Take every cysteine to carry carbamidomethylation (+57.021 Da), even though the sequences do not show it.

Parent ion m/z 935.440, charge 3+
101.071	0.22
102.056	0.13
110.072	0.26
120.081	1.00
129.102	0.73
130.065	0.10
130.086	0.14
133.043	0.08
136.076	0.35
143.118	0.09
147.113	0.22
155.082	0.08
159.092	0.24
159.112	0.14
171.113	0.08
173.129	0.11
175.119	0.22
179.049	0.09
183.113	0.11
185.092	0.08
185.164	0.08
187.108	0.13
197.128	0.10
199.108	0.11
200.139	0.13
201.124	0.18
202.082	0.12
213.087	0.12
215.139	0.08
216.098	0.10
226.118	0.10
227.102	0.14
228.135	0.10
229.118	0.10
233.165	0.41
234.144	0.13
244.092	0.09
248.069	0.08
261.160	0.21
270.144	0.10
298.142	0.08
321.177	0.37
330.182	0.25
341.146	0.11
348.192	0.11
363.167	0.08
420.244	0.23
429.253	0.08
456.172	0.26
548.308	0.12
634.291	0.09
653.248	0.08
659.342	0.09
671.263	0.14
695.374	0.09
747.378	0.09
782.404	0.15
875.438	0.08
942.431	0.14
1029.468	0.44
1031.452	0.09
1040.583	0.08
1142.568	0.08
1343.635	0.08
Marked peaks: 120.08 immonium F; 129.10 y1-H2O; 1029.47 y9; 233.17 a2; 321.18 y3; 456.17 int. PEND; 330.18 b3-H2O; 420.24 y4; 101.07 immonium Q; 147.11 y1; 261.16 b2; 201.12 int. LS; 782.40 y7; 159.11 int. SV-CO; 130.09 y1-NH3; 942.43 y8; 227.10 int. PE; 671.26 int. PENDSQ; 102.06 immonium E; 200.14 int. NI-CO; 234.14 y2; 187.11 int. SV; 548.31 y5; 202.08 int. SN; 348.19 b3; 173.13 int. LS-CO; 341.15 int. PEN; 199.11 int. TP; 183.11 int. LS-H2O; 228.14 int. NI; 229.12 int. VE; 216.10 int. SQ; 659.34 b6-H2O; 244.09 int. EN; 695.37 y6; 133.04 immonium C(cam); 248.07 int. SC; 363.17 int. SFQ; 1343.64 y12; 429.25 b4-H2O; 171.11 int. TP-CO
Interpretation: FLSVETPENDSQLSNISCSFQVSSK at M+1 (confidence 0.75); alternatively FLSVETPENDSQ[+0.9840]LSNISCSFQVSSK (confidence 0.10); alternatively FLSVETPEN[+0.9840]DSQLSNISCSFQVSSK (confidence 0.05)
Protein match: N-myc-interactor (NMI, Q13287); Position in protein: 71-95; Organism: Homo sapiens; Observed mass: 2803.298 Da (M+1 peak)

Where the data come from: This sample is of Homo sapiens origin. The sample: material: peripheral blood mononuclear cells; treatment: untreated control; extract: nuclear proteins; method: Q Exactive LC-MS/MS. The protease here was trypsin. Fragmentation by HCD.